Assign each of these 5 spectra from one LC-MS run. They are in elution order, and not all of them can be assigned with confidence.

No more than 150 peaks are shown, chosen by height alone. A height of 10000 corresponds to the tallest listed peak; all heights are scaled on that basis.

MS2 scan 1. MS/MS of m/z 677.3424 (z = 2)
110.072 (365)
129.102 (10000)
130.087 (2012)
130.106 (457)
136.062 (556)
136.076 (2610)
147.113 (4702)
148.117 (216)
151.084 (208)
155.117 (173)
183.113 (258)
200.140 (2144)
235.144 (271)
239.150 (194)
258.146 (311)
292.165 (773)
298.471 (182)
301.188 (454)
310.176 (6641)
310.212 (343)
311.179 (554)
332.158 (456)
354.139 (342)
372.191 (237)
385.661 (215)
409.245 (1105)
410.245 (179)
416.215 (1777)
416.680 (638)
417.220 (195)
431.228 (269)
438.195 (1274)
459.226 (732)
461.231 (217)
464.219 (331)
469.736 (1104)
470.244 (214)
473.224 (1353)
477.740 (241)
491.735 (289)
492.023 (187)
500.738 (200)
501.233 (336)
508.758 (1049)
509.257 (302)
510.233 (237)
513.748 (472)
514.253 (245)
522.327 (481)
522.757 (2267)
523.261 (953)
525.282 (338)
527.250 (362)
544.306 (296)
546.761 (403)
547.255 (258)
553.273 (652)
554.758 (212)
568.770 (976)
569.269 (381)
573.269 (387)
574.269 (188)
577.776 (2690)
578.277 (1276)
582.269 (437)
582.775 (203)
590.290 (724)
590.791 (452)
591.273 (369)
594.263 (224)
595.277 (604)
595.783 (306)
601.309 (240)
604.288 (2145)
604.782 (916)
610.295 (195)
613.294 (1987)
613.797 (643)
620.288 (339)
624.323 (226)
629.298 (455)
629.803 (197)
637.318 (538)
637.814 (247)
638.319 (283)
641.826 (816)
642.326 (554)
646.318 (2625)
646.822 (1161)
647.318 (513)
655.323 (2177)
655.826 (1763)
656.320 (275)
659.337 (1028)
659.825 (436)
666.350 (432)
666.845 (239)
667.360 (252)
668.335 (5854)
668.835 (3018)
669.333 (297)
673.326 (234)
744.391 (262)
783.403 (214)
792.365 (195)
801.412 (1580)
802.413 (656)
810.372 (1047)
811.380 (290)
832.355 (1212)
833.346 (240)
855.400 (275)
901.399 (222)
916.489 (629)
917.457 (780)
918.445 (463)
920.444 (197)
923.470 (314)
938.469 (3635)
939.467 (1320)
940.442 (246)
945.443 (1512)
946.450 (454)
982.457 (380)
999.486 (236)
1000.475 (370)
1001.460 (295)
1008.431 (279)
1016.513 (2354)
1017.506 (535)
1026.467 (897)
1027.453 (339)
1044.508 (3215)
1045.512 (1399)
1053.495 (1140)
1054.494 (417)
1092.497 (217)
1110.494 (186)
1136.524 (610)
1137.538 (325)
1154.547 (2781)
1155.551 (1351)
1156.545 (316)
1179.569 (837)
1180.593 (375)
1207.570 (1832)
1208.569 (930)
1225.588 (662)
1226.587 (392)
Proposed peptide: AKTDHGAEIVYK with a sodium ion in place of a proton (+21.982 Da); the site is not settled - 0.90
Matched peaks: y1-18 129.102 | y2 310.176 | precursor-18^2 668.335 | y1 147.113 | y8 938.469 | b10 1044.508 | precursor-18^2 isotope 668.835 | y10 1154.547 | y10^2 577.776 | immonium Y 136.076 | a10 1016.513 | b10^2 522.757 | b11^2 604.288 | b2 200.140 | y1-17 130.087 | b11 1207.570 | b4 416.215 | y7 801.412 | b9 945.443 | b10 isotope 1045.512 | b9^2 473.224 | y10 isotope 1155.551 | y8 isotope 939.467 | y10^2 isotope 578.277 | b8 832.355 | y9 1053.495 | y3 409.245 | y8^2 469.736 | y10-18^2 568.770 | b10^2 isotope 523.261 | b11 isotope 1208.569 | a11 1179.569 | y11^2 641.826 | y2-18 292.165 | y7 isotope 802.413 | b5 553.273 | b8^2 416.680 | y10-18 1136.524 | b11-18^2 595.277 | y2 isotope 311.179 | y11^2 isotope 642.326 | y4 522.327 | b10-18^2 513.748 | y1-18 isotope 130.106 | b3 301.188 | b9 isotope 946.450 | y9 isotope 1054.494 | y10-18^2 isotope 569.269 | immonium H 110.072 | y9^2 527.250 | int TDH 354.139 | a5 525.282 | b9-18^2 464.219 | y10 2nd isotope 1156.545 | b11-18^2 isotope 595.783 | precursor-18^2 2nd isotope 669.333 | y6 744.391 | b2-17 183.113 | b10-18^2 isotope 514.253 | y8-17^2 461.231 | y1 isotope 148.117 | y7-18 783.403 | b6 610.295 | b4 isotope 417.220 | y3 isotope 410.245

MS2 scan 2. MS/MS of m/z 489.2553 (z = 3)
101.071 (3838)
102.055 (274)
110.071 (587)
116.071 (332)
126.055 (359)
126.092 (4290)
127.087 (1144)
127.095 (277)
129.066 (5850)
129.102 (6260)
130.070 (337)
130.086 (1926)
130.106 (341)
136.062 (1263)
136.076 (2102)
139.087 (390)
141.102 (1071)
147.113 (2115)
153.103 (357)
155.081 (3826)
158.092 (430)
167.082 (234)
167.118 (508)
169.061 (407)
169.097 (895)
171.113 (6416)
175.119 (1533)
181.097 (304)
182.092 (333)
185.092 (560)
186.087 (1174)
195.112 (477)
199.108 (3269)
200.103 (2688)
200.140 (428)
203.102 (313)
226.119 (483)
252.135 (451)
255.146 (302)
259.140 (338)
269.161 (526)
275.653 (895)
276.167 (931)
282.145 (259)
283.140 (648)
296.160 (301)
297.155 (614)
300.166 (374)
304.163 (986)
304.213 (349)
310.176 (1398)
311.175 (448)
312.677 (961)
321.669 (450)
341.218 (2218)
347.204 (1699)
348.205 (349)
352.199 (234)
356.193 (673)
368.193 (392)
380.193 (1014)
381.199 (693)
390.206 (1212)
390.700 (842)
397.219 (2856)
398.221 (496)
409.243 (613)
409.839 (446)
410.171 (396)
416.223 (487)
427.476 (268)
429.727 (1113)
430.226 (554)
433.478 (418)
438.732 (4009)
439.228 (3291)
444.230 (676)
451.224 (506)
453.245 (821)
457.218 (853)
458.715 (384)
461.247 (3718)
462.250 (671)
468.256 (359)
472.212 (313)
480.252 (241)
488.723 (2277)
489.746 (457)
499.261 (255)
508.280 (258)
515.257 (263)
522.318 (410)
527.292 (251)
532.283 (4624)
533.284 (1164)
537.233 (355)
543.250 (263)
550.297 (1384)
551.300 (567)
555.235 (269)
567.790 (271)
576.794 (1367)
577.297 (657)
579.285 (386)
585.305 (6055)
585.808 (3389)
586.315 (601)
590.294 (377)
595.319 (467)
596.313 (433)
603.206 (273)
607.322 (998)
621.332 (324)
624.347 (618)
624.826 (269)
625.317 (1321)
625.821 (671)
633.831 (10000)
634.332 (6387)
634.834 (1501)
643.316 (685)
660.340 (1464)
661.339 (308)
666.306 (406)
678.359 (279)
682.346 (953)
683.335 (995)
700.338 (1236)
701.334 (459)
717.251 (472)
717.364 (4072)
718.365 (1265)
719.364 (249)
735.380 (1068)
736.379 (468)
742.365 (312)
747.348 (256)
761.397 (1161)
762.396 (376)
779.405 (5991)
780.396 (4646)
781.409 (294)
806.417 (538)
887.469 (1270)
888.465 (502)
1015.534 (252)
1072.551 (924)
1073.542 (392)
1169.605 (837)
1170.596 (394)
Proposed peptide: GAAPPGQK[+42.0106]GQANATR - 0.90
Matched peaks: y12^2 633.831 | y12^2 isotope 634.332 | y11^2 585.305 | b2 129.066 | y5 532.283 | immonium K(ac)-17 126.092 | y7 717.364 | a2 101.071 | y4 461.247 | y11^2 isotope 585.808 | b3 200.103 | y3 347.204 | y1 175.119 | y12^2 2nd isotope 634.834 | y6 660.340 | int PPGQK[+42.0106] 550.297 | y11-17^2 576.794 | y12-17^2 625.317 | y8 887.469 | y7 isotope 718.365 | y7-17 700.338 | y5 isotope 533.284 | int PPGQ 380.193 | int PPGQK[+42.0106]G 607.322 | y2 276.167 | y10 1072.551 | y11 1169.605 | int PGQK[+42.0106] 453.245 | y6-17 643.316 | int GQK[+42.0106] 356.193 | y4 isotope 462.250 | y12-17^2 isotope 625.821 | y11-17^2 isotope 577.297 | int PGQ 283.140 | b4 297.155 | y11^2 2nd isotope 586.315 | int PPGQK[+42.0106] isotope 551.300 | b9 806.417 | a4 269.161 | int PPG 252.135 | y6-18^2 321.669 | y1-17 158.092 | b7 579.285 | y3 isotope 348.205 | y2-17 259.140 | b2 isotope 130.070 | b3-18 182.092 | y6 isotope 661.339 | immonium K(ac)-17 isotope 127.095 | y12-18^2 624.826 | y5-17 515.257 | y9-18^2 499.261 | y9 1015.534 | y7 2nd isotope 719.364

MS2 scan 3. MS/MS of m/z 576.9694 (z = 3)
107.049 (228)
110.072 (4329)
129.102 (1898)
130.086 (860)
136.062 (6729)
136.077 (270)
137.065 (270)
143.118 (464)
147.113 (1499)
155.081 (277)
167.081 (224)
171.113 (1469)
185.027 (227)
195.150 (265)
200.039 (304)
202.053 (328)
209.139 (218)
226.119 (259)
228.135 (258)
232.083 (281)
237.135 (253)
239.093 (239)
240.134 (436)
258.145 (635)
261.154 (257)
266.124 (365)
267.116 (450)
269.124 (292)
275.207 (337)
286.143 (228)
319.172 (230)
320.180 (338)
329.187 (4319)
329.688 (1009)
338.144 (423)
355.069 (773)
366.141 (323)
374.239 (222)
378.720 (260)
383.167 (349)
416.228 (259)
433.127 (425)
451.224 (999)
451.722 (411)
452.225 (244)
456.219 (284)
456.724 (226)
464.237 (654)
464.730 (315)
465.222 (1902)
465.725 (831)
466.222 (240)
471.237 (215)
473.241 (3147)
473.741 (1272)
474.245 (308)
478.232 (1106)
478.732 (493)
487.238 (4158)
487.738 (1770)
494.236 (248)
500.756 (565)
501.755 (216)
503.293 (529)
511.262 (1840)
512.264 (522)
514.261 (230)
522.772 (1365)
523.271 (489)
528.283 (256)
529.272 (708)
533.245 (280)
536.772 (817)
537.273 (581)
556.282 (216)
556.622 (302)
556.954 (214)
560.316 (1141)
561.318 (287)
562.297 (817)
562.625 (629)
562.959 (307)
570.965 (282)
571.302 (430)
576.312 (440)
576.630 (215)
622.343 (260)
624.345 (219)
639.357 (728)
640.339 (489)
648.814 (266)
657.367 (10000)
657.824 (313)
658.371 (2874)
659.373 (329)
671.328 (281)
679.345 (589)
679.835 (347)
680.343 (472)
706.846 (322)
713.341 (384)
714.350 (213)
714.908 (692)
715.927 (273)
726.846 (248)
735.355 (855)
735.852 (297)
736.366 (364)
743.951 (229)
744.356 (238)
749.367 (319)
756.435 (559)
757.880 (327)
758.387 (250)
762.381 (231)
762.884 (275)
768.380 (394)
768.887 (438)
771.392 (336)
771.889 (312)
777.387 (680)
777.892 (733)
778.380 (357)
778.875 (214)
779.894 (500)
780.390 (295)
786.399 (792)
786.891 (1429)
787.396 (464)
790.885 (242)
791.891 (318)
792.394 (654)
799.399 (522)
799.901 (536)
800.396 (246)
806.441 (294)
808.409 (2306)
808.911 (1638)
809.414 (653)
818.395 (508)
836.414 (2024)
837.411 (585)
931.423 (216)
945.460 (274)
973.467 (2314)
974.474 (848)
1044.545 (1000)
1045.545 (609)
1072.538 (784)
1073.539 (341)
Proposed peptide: IGSLDNITHVPGGGNKK and a sodium ion in place of a proton (+21.982 Da), position not fixed by the fragments - 0.90
Matched peaks: y7 657.367 | immonium H 110.072 | y7^2 329.187 | b9^2 487.238 | y7 isotope 658.371 | b9 973.467 | y16^2 808.409 | b8 836.414 | y1-18 129.102 | int PGGGNK 511.262 | b9^2 isotope 487.738 | y16^2 isotope 808.911 | y1 147.113 | b2 171.113 | y6 560.316 | b9-18^2 478.232 | y7^2 isotope 329.688 | a10 1044.545 | y1-17 130.086 | b7 735.355 | b9 isotope 974.474 | b10^2 536.772 | b10 1072.538 | y16^2 2nd isotope 809.414 | b3 258.145 | a10 isotope 1045.545 | b8 isotope 837.411 | b10^2 isotope 537.273 | y8 756.435 | y16-18^2 isotope 799.901 | y5 503.293 | y16-18^2 799.399 | int PGGGNK isotope 512.264 | b8-18 818.395 | y15^2 779.894 | b9-18^2 isotope 478.732 | y7-17 640.339 | y13^2 isotope 680.343 | a2 143.118 | b3-18 240.134 | precursor-17^3 571.302 | int PGGGN 383.167 | y13^2 679.835 | b10 isotope 1073.539 | y2 275.207 | y15-17^2 771.392 | y7 2nd isotope 659.373 | b16^2 791.891 | y15-17^2 isotope 771.889 | y15^2 isotope 780.390 | int PGGG 269.124 | y6 isotope 561.318 | precursor-18^3 570.965 | y13-17^2 671.328 | int PG 155.081 | y8^2 378.720 | int NI 228.135 | int HV 237.135 | y16-18^2 2nd isotope 800.396 | int HV-28 209.139

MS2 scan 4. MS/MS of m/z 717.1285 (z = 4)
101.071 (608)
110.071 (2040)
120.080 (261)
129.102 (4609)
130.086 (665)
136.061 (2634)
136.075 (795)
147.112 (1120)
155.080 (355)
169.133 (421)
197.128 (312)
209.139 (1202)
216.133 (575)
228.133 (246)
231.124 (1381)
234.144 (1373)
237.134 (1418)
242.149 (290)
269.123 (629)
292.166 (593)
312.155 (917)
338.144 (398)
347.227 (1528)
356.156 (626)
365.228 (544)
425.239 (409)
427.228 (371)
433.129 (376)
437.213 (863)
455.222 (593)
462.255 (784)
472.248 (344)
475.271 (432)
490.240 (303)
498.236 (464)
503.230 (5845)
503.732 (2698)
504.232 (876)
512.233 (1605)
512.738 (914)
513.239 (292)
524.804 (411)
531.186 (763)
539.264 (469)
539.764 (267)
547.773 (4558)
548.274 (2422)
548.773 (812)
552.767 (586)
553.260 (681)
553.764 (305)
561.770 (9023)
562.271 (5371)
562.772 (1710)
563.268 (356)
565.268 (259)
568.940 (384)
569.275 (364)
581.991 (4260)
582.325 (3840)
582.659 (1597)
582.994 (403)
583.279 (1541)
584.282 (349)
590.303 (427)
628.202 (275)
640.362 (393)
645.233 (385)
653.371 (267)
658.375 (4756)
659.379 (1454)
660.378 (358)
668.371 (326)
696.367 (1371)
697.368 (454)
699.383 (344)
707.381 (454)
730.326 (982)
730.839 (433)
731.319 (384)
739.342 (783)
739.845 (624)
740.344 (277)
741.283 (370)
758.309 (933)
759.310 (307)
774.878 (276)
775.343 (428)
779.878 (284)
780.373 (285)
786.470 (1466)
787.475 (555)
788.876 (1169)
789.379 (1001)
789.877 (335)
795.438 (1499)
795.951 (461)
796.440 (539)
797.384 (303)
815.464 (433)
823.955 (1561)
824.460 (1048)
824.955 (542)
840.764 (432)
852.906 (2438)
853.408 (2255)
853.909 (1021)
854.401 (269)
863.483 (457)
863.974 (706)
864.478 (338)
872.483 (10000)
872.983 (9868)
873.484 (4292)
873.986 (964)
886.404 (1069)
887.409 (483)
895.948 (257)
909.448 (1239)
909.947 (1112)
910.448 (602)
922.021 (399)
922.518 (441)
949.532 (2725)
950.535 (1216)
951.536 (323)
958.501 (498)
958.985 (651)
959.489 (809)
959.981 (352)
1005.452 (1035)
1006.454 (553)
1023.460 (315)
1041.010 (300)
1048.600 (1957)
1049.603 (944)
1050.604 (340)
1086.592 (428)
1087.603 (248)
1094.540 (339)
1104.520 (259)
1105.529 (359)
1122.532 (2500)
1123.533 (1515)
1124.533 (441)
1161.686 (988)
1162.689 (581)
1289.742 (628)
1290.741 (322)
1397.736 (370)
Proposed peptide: C[+39.9949]GSKDNIKHVPGGGSVQIVYKPVDLSK - 0.70
Matched peaks: y17^2 872.483 | y17^2 isotope 872.983 | b10^2 561.770 | b9-18^2 503.230 | b10^2 isotope 562.271 | y6 658.375 | y1-18 129.102 | y17^2 2nd isotope 873.484 | y17^3 581.991 | y17^3 isotope 582.325 | y8 949.532 | b9-18^2 isotope 503.732 | b10 1122.532 | b17^2 852.906 | b17^2 isotope 853.408 | immonium H 110.071 | y9 1048.600 | b10^2 2nd isotope 562.772 | b9^2 512.233 | y17^3 2nd isotope 582.659 | y16^2 823.955 | y3 347.227 | b10 isotope 1123.533 | y7 786.470 | y6 isotope 659.379 | int HV 237.134 | y2 234.144 | b18^2 909.448 | y8 isotope 950.535 | int HV-28 209.139 | b16^2 788.876 | y1 147.112 | b18^2 isotope 909.947 | b8 886.404 | y16^2 isotope 824.460 | b9-18 1005.452 | b17^2 2nd isotope 853.909 | b16^2 isotope 789.379 | y10 1161.686 | y17^2 3rd isotope 873.986 | y9 isotope 1049.603 | b7 758.309 | int PVD 312.155 | b9^2 isotope 512.738 | b9-18^2 2nd isotope 504.232 | b19^2 isotope 959.489 | immonium Y 136.075 | y4 462.255 | b15^2 739.342 | b5 531.186 | y17-17^2 863.974 | b10-17^2 553.260 | y1-17 130.086 | b19^2 958.985 | int PGGG 269.123 | y11 1289.742 | int PGGGS 356.156 | b15^2 isotope 739.845 | immonium Q 101.071 | b18^2 2nd isotope 910.448 | int PGGGSV 455.222 | int YK 292.166 | b10-18^2 552.767 | y10 isotope 1162.689 | y2-18 216.133 | y7 isotope 787.475 | b9-18 isotope 1006.454 | int KHV 365.228 | y16^2 2nd isotope 824.955 | b8 isotope 887.409 | y17-18^2 863.483 | y18^2 isotope 922.518 | b10 2nd isotope 1124.533 | y8^2 475.271 | int VP-28 169.133 | y9^2 524.804 | int PVDL 425.239 | y17^3 3rd isotope 582.994 | y18^2 922.021 | y6-18 640.362 | b6 645.233 | b17^3 568.940 | b7-17 741.283 | b17^3 isotope 569.275 | y6 2nd isotope 660.378 | b10^2 3rd isotope 563.268 | int PG 155.080 | y9 2nd isotope 1050.604 | a10 1094.540 | y17-17^2 isotope 864.478 | b16^2 2nd isotope 789.877 | y8 2nd isotope 951.536 | y11 isotope 1290.741 | b9 1023.460 | int VP 197.128 | b7 isotope 759.310 | b10-17^2 isotope 553.764 | b9^2 2nd isotope 513.239 | int QI 242.149 | b16-18^2 isotope 780.373 | b16-18^2 779.878 | b15^2 2nd isotope 740.344 | b6-17 628.202 | b10-18 1104.520 | int NI 228.133

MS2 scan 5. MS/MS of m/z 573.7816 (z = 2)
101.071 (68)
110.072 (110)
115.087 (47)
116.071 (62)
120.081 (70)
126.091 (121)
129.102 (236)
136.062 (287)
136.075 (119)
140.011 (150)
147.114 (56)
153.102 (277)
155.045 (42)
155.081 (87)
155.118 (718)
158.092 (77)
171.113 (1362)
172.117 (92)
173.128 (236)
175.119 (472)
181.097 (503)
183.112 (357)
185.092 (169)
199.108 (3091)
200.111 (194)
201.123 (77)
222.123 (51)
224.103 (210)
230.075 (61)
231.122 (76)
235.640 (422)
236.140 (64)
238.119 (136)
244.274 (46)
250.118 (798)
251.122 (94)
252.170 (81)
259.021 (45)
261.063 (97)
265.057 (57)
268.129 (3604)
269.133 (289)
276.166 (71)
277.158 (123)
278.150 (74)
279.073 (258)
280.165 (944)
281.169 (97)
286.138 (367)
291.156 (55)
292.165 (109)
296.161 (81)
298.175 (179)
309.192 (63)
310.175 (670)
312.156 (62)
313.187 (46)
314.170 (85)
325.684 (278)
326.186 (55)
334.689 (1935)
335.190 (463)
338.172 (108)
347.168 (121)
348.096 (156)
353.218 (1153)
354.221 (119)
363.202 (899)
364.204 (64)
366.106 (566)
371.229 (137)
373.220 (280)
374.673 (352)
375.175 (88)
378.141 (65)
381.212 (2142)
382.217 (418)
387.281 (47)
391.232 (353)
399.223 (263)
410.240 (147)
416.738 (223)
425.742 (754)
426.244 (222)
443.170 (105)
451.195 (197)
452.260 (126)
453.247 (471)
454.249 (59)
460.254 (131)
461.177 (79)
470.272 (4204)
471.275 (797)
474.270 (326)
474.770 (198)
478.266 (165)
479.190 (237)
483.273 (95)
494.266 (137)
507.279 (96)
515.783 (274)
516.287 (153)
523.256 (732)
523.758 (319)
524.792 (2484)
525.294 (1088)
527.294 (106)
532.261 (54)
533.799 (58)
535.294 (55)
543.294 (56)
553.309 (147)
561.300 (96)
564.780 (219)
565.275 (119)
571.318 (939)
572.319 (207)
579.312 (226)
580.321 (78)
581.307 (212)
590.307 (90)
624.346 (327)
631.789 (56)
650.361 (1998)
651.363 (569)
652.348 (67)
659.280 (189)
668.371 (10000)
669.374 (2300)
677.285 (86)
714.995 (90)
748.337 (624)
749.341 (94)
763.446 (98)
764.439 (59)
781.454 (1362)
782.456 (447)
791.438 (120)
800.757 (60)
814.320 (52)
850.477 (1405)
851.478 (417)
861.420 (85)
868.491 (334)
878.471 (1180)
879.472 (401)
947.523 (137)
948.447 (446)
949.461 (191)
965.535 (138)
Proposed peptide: TPS[+79.9663]LPTPPTR - 0.98
Matched peaks: y6 668.371 | y4 470.272 | b3-98 268.129 | b2 199.108 | precursor-98^2 524.792 | y6 isotope 669.374 | b4-98 381.212 | y6-18 650.361 | y6^2 334.689 | y8-98 850.477 | a2 171.113 | y7 781.454 | precursor-98^2 isotope 525.294 | y5 571.318 | y4 isotope 471.275 | y8-98^2 425.742 | y9^2 523.256 | y6-18 isotope 651.363 | b3 366.106 | b2-18 181.097 | y1 175.119 | y4-17 453.247 | y6^2 isotope 335.190 | y7 isotope 782.456 | y8 948.447 | b4-98 isotope 382.217 | y8-98 isotope 851.478 | y7^2 391.232 | y9-98^2 474.270 | y9^2 isotope 523.758 | b3-98 isotope 269.133 | y3 373.220 | y6-18^2 325.684 | b4 479.190 | b6-98 579.312 | y8-98^2 isotope 426.244 | precursor-18^2 564.780 | y5 isotope 572.319 | y9-98^2 isotope 474.770 | a4 451.195 | b2 isotope 200.111 | b6-18 659.280 | b5-98 478.266 | b3-18 348.096 | y5-18 553.309 | y9-98 947.523 | y4-18 452.260 | y5-18^2 277.158 | y7-18 763.446 | a2 isotope 172.117 | b6 677.285 | int PTP 296.161 | b4-18 461.177 | b6-98 isotope 580.321 | y1-17 158.092 | int PTP-18 278.150 | y2 276.166 | int PS[+79.9663]L 378.141 | y4-17 isotope 454.249 | int PS[+79.9663] 265.057 | y6-18^2 isotope 326.186

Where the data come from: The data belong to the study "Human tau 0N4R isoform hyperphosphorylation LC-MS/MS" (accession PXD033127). The sample originates from Homo sapiens. Digested with trypsin. MS/MS acquired on Q Exactive.